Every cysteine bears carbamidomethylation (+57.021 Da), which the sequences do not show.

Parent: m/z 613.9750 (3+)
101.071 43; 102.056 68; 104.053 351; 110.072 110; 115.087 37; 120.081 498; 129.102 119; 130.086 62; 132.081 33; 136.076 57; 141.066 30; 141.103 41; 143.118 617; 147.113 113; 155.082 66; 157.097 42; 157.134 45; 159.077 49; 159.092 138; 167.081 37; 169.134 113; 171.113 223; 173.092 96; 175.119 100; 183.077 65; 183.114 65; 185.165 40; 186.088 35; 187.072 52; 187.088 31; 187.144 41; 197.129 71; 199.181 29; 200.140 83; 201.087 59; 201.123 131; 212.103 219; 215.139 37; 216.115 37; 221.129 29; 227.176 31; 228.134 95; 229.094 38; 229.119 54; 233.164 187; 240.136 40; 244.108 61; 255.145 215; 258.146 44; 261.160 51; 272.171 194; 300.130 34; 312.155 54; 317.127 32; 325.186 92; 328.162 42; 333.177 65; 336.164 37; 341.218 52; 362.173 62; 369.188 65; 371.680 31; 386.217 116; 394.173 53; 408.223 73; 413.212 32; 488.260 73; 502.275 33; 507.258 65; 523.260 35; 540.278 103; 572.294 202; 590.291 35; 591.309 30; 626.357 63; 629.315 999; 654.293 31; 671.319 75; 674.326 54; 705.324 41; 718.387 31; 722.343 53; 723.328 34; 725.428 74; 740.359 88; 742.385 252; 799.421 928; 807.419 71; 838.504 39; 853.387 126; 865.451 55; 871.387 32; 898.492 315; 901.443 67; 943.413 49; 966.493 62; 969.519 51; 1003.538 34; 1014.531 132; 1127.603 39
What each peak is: y1 at 175.12, y2 at 272.17, y3 at 386.22, y4 at 572.29, y5 at 629.32, y6 at 742.39, y7 at 799.42, y8 at 898.49, y9 at 969.52, b2 at 201.09, b7 at 740.36, b8 at 871.39, y2-17 at 255.15, y3-17 at 369.19, b2-18 at 183.08, b4-18 at 394.17, b5-18 at 507.26, b7-18 at 722.34, b7-17 at 723.33, b8-18 at 853.39, a1 at 102.06, a2 at 173.09, internal VG-28 at 129.10, internal AV-28 at 143.12, internal VG at 157.10, internal AV at 171.11, internal LT-28 at 187.14, internal LT-18 at 197.13, internal NL-28 at 200.14, internal PN at 212.10, internal LT at 215.14, internal GW-28 at 216.12, internal NL at 228.13, internal GW at 244.11, internal NMA at 317.13, internal PNL at 325.19, internal AVGL at 341.22, internal PNLTN at 540.28, internal PNLTNM at 671.32, imm(M) at 104.05, imm(W) at 159.09
Plausible peptides: {"EAPNLTNMAVGLGWNPR": 0.99}
Modifications: none; Precursor mass error: -3.6 ppm; Intensity explained: 65%; Bond coverage: 11 of 16; Measured neutral mass: 1838.903 Da

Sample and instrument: Proteins were digested with trypsin. The instrument in this experiment was Q Exactive. Fragment m/z values are singly charged equivalents where a charge could be assigned, and as recorded otherwise.